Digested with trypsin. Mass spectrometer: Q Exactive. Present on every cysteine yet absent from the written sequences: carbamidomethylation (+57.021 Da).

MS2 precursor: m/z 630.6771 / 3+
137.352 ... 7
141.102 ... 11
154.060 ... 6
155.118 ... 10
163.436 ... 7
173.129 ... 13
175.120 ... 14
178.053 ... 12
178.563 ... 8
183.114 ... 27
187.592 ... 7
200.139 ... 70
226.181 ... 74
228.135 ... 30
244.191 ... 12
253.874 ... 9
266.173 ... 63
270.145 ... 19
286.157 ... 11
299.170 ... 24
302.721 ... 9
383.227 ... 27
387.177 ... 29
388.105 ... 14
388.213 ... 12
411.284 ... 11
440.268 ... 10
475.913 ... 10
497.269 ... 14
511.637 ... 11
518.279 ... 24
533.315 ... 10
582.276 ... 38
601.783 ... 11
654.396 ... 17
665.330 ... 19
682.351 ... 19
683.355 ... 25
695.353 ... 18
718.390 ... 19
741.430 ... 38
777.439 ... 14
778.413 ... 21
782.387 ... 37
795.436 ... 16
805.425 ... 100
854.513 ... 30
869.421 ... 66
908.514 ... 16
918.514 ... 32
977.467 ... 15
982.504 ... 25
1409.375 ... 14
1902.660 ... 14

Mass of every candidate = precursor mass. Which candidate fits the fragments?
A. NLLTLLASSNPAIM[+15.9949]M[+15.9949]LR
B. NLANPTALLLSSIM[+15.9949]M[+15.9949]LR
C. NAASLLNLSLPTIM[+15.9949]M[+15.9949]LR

(B)
b and y ions matched in the spectrum: 4 for A, 11 for B and 3 for C.

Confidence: 99%
Explained peaks: 175.12: y1, 582.28: y4, 695.35: y5, 782.39: y6, 869.42: y7, 982.50: y8, 228.14: b2, 299.17: b3, 682.35: b7, 795.44: b8, 908.51: b9, 518.28: y4-CH4SO, 718.39: y6-CH4SO, 805.43: y7-CH4SO, 665.33: b7-NH3, 777.44: b8-H2O, 778.41: b8-NH3, 200.14: a2, 270.15: internal PTA, 383.23: internal PTAL